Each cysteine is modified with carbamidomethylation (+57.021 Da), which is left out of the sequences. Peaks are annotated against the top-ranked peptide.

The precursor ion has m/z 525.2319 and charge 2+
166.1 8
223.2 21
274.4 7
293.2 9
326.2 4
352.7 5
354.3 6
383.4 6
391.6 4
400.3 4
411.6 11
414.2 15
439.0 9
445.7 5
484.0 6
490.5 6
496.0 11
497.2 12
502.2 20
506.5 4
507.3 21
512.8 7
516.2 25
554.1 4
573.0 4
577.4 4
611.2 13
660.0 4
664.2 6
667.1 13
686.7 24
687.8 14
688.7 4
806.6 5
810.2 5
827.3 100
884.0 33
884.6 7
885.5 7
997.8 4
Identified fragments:
| m/z | ion |
|---|---|
| 166.1 | y1 |
| 223.2 | y2 |
| 326.2 | b3 |
| 414.2 | b7^2 |
| 439.0 | b4 |
| 496.0 | y4 |
| 497.2 | y8^2 |
| 516.2 | parent-18^2 |
| 554.1 | b5 |
| 611.2 | y5 |
| 667.1 | b6 |
| 827.3 | b7 |
| 884.0 | b8 |
Best candidate: GHMIDLCGF
Reliability: 0.99
PTMs: only the fixed ones | Mass error: +2.1 ppm | Bond coverage: 7 of 8 | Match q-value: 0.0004 | From protein: Peptidase C39-like domain-containing protein (CLNEO_23440, A0A136WCX2) | Residues: 334-342 | Residues whose order the peaks leave open: H2-M3

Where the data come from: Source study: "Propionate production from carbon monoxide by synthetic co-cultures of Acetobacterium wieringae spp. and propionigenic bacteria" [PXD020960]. Organisms in this study: Acetobacterium wieringae and Anaerotignum neopropionicum DSM 3847. Cell pellets lysed in SDS buffer with sonication; 60 µg protein run shortly on SDS-PAGE, lane cut into four slices, reduced, alkylated, in-gel trypsin digested, C18 cleanup; nanoLC C18 reversed phase, LTQ-Orbitrap XL positive mode, data-dependent CID MS/MS, label-free quantitation. Experimental condition: strain: Acetobacterium wieringae strain JM + Anaerotignum neopropionicum DSM 3847; material: cell pellet; treatment: carbon monoxide with 20 mM acetate; medium: basal medium with 1 mM formate, 0.1 g/L yeast extract, 20 mM acetate, CO/N2/CO2 (50:30:20) headspace; time: day 15; extract: SDS lysate, in-gel trypsin digest; fraction: gel slice 2. The protease used was trypsin. MS/MS fragmentation: CID. The fragment scans are low resolution (about ±0.5 m/z).